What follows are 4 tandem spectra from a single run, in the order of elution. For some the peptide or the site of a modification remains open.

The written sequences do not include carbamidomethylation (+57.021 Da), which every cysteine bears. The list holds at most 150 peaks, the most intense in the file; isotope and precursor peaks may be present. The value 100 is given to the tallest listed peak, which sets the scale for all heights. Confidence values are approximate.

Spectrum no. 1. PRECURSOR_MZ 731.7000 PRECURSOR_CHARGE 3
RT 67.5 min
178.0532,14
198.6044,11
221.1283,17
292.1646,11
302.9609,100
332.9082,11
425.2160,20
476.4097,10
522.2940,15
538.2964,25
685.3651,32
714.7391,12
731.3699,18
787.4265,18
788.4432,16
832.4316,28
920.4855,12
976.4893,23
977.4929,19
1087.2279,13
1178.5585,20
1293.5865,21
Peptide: YKTTPPVLDSDGSFFLYSR (confidence 0.99)
Elemental formula: C102H149N23O31
Residues the ladder does not order: Y1-K2, T3-V7, S10-D11, G12-S13, Y17-R19
Peak assignments: {"425.22": "y3", "538.30": "y4", "685.37": "y5", "832.43": "y6", "976.49": "y8", "1178.56": "y10", "1293.59": "y11", "292.16": "b2", "787.43": "b7", "522.29": "internal-PPVLD", "977.49": "y8 iso1"}

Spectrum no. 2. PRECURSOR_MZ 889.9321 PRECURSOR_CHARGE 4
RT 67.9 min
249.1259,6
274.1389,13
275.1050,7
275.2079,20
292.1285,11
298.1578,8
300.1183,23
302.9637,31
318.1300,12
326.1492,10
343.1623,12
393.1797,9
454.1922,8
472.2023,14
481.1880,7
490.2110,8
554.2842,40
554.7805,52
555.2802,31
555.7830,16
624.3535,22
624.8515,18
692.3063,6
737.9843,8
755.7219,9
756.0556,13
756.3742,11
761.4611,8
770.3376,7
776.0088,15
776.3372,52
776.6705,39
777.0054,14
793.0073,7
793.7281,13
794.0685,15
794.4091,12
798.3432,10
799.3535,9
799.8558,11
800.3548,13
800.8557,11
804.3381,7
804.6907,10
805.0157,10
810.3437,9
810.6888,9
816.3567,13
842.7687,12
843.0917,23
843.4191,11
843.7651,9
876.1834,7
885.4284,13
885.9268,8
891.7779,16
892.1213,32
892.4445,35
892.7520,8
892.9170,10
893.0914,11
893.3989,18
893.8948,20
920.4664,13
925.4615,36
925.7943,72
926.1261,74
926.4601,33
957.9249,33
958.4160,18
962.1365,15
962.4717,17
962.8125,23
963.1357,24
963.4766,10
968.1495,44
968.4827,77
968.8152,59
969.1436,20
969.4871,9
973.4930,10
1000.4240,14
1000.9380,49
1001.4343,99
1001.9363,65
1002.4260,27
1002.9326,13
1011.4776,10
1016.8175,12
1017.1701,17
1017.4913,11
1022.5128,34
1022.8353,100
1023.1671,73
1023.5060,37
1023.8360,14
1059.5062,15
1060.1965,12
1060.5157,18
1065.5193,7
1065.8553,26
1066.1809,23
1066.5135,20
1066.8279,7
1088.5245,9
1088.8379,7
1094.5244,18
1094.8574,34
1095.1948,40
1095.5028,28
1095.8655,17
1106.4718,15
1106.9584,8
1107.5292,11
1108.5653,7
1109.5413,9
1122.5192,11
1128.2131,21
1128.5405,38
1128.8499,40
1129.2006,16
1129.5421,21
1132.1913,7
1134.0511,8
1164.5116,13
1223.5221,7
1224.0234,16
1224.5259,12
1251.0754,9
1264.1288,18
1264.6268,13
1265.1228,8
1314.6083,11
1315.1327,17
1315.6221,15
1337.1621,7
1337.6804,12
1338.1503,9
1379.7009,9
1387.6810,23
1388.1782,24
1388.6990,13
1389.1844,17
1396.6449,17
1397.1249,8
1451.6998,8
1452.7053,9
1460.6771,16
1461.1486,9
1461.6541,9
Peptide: TATSEYQTFFNPRTFGSGEADCGLRPLFEKK with an M+2 precursor (confidence 0.90)
Elemental formula: C158H236N42O50S
Residues the ladder does not order: T1-A2, P12-D21, C22-R25, P26-E29
Peak assignments: {"275.21": "y2", "761.46": "y6", "624.35": "y10(2+)", "755.72": "y20(3+)", "793.73": "y21(3+)", "842.77": "y22(3+)", "1337.16": "y23(2+)", "891.78": "y23(3+)", "1387.68": "y24(2+)", "925.46": "y24(3+)", "1451.70": "y25(2+)", "968.15": "y25(3+)", "1022.51": "y26(3+)", "1065.52": "y27(3+)", "1094.52": "y28(3+)", "1128.21": "y29(3+)", "274.14": "b3", "490.21": "b5", "343.16": "b4-H2O", "472.20": "b5-H2O", "624.85": "y10(2+) iso1", "756.06": "y20(3+) iso1", "794.07": "y21(3+) iso1", "794.41": "y21(3+) iso2", "925.79": "y24(3+) iso1", "926.13": "y24(3+) iso2", "926.46": "y24(3+) iso3", "968.48": "y25(3+) iso1", "968.82": "y25(3+) iso2", "969.14": "y25(3+) iso3", "1065.86": "y27(3+) iso1", "1066.18": "y27(3+) iso2", "1066.51": "y27(3+) iso3", "1094.86": "y28(3+) iso1", "1095.19": "y28(3+) iso2", "1128.54": "y29(3+) iso1", "1388.18": "y24(2+) iso1"}

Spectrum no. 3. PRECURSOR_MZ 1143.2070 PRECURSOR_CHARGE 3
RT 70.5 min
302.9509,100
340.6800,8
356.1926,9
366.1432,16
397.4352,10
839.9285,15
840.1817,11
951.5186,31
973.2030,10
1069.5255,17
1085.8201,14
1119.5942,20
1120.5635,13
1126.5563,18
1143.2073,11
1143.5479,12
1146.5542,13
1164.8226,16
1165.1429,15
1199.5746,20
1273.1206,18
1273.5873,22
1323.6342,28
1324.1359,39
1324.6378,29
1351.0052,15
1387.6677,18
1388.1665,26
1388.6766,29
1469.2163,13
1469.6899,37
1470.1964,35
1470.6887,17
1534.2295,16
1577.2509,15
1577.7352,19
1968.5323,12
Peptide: TATSEYQTFFNPRTFGSGEADCGLRPLFEK with an M+1 precursor (confidence 0.60) / anything else (confidence 0.40)
Peak assignments: {"1119.59": "y9", "1199.57": "y21(2+)", "1273.12": "y22(2+)", "1323.63": "y23(2+)", "1387.67": "y24(2+)", "1469.22": "y25(2+)", "1577.25": "y27(2+)", "1324.14": "y23(2+) iso1", "1324.64": "y23(2+) iso2", "1388.17": "y24(2+) iso1", "1388.68": "y24(2+) iso2"}

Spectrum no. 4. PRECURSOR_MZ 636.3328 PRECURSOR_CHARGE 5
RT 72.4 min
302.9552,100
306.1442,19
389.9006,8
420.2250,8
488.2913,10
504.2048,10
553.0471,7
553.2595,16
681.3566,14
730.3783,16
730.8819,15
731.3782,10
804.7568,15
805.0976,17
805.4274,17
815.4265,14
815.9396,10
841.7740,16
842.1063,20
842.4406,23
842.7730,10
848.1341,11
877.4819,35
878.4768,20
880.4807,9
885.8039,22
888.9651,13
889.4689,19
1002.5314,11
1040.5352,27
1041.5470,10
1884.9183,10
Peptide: TDTGFLQTLGHNLFGIYQKYPVKYGEGK with an M+3 precursor (confidence 0.90)
Elemental formula: C148H220N36O42
Residues the ladder does not order: T1-Q7, T8-H11, N12-L13, G15-I16, Y17-K19, Y20-V22, Y24-K28
Peak assignments: {"553.26": "y5", "681.36": "y6", "1040.54": "y9", "730.38": "y12(2+)", "815.43": "y14(2+)", "888.97": "y15(2+)", "1002.53": "y17(2+)", "804.76": "y21(3+)", "504.20": "b5-H2O", "306.14": "internal-TGF", "420.23": "internal-YQK", "730.88": "y12(2+) iso1", "731.38": "y12(2+) iso2", "805.10": "y21(3+) iso1", "805.43": "y21(3+) iso2", "889.47": "y15(2+) iso1", "1041.55": "y9 iso1"}

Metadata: This sample is of Homo sapiens origin. Protease for the digest: trypsin. Acquired on Q Exactive HF with HCD.